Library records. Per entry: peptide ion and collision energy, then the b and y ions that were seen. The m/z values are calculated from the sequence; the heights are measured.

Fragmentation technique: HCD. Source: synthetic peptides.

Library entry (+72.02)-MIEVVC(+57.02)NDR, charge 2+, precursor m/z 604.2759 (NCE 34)
175.119 : 574 = y1 | 204.069 : 235 = b1 | 290.146 : 81 = y2 | 317.153 : 1000 = b2 | 404.189 : 220 = y3 | 446.196 : 824 = b3 | 545.264 : 104 = b4

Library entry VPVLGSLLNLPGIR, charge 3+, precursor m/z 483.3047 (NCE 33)
175.119 : 128 = y1 | 197.128 : 104 = b2 | 221.642 : 137 = y4^2 | 288.203 : 17 = y2 | 296.197 : 47 = b3 | 345.224 : 174 = y3 | 409.281 : 29 = b4 | 442.277 : 1000 = y4 | 466.302 : 27 = b5 | 553.334 : 79 = b6 |
555.361 : 80 = y5 | 666.419 : 123 = b7 | 669.404 : 256 = y6 | 779.503 : 52 = b8 | 782.488 : 20 = y7 | 893.545 : 60 = b9

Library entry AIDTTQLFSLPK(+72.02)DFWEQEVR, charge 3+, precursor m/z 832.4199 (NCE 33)
175.119 : 270 = y1 | 185.128 : 170 = b2 | 274.187 : 263 = y2 | 300.155 : 97 = b3 | 401.203 : 63 = b4 | 403.230 : 120 = y3 | 502.251 : 47 = b5 | 531.289 : 336 = y4 | 630.309 : 142 = b6 | 654.815 : 36 = y9^2 |
660.331 : 537 = y5 | 703.341 : 991 = y10^2 | 743.393 : 163 = b7 | 759.883 : 65 = y11^2 | 846.410 : 585 = y6 | 890.462 : 41 = b8 | 977.494 : 48 = b9 | 993.479 : 494 = y7 | 1108.506 : 887 = y8 | 1308.622 : 260 = y9 |
1405.675 : 1000 = y10 | 1518.759 : 41 = y11 | 1605.791 : 73 = y12 | 1752.859 : 28 = y13

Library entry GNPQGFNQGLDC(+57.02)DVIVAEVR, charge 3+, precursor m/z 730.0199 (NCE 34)
172.072 : 70 = b2 | 175.119 : 1000 = y1 | 269.124 : 64 = b3 | 274.187 : 221 = y2 | 403.230 : 107 = y3 | 474.267 : 356 = y4 | 573.336 : 526 = y5 | 601.273 : 57 = b6 | 686.420 : 502 = y6 | 785.488 : 101 = y7 |
900.515 : 122 = y8 | 1175.573 : 188 = y10 | 1345.678 : 70 = y12

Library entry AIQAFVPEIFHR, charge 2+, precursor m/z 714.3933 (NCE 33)
175.119 : 151 = y1 | 185.128 : 98 = b2 | 312.178 : 26 = y2 | 313.187 : 252 = b3 | 384.224 : 174 = b4 | 399.716 : 58 = y6^2 | 459.246 : 43 = y3 | 531.293 : 46 = b5 | 572.330 : 81 = y4 | 630.361 : 12 = b6 |
701.373 : 21 = y5 | 798.426 : 1000 = y6 | 897.494 : 299 = y7 | 1044.562 : 370 = y8 | 1115.600 : 337 = y9 | 1116.609 : 168 = b10 | 1243.658 : 94 = y10

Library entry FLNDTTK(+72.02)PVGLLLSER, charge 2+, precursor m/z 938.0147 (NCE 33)
175.119 : 78 = y1 | 261.160 : 84 = b2 | 304.162 : 17 = y2 | 375.203 : 34 = b3 | 391.194 : 56 = y3 | 490.230 : 59 = b4 | 492.298 : 10 = y9^2 | 504.278 : 59 = y4 | 591.277 : 20 = b5 | 592.356 : 15 = y10^2 |
617.362 : 50 = y5 | 692.325 : 10 = b6 | 730.446 : 21 = y6 | 787.467 : 136 = y7 | 886.536 : 30 = y8 | 892.441 : 7 = b7 | 983.588 : 1000 = y9 | 1183.704 : 188 = y10 | 1284.752 : 186 = y11 | 1385.800 : 94 = y12 |
1500.827 : 64 = y13 | 1614.870 : 49 = y14

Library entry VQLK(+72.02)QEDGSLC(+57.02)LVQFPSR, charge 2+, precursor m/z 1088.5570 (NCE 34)
175.119 : 768 = y1 | 228.134 : 1000 = b2 | 341.218 : 383 = b3 | 359.204 : 778 = y3 | 506.272 : 653 = y4 | 634.331 : 427 = y5 | 733.399 : 331 = y6 | 1263.651 : 147 = y11 | 1670.842 : 138 = b14

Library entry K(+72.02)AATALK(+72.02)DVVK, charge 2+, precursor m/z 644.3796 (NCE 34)
147.113 : 169 = y1 | 246.181 : 84 = y2 | 258.145 : 40 = b5^2 | 272.160 : 564 = b2 | 343.198 : 691 = b3 | 345.250 : 93 = y3 | 444.245 : 65 = b4 | 460.277 : 202 = y4 | 473.284 : 18 = y8^2 | 515.282 : 47 = b5 |
628.366 : 51 = b6 | 660.393 : 227 = y5 | 773.477 : 307 = y6 | 844.514 : 378 = y7 | 943.509 : 48 = b8 | 945.562 : 531 = y8 | 1016.599 : 1000 = y9

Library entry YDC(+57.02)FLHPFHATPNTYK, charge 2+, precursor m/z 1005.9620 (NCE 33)
147.113 : 143 = y1 | 279.098 : 144 = b2 | 310.176 : 129 = y2 | 411.224 : 153 = y3 | 439.128 : 348 = b3 | 586.197 : 168 = b4 | 588.296 : 93 = y10^2 | 622.320 : 664 = y5 | 656.825 : 86 = y11^2 | 699.281 : 168 = b5 |
723.367 : 181 = y6 | 794.404 : 172 = y7 | 836.340 : 492 = b6 | 851.378 : 88 = b14^2 | 866.917 : 76 = y14^2 | 931.463 : 183 = y8 | 933.392 : 74 = b7 | 1078.532 : 121 = y9 | 1080.461 : 67 = b8 | 1175.584 : 1000 = y10 |
1217.520 : 129 = b9 | 1288.557 : 143 = b10 | 1312.643 : 142 = y11 | 1389.604 : 179 = b11

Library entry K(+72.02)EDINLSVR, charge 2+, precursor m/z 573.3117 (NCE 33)
175.119 : 258 = y1 | 274.187 : 42 = y2 | 330.166 : 226 = b2 | 361.219 : 158 = y3 | 445.193 : 259 = b3 | 474.303 : 108 = y4 | 558.277 : 25 = b4 | 588.346 : 354 = y5 | 672.320 : 22 = b5 | 701.430 : 276 = y6 |
785.404 : 8 = b6 | 816.457 : 1000 = y7 | 945.500 : 548 = y8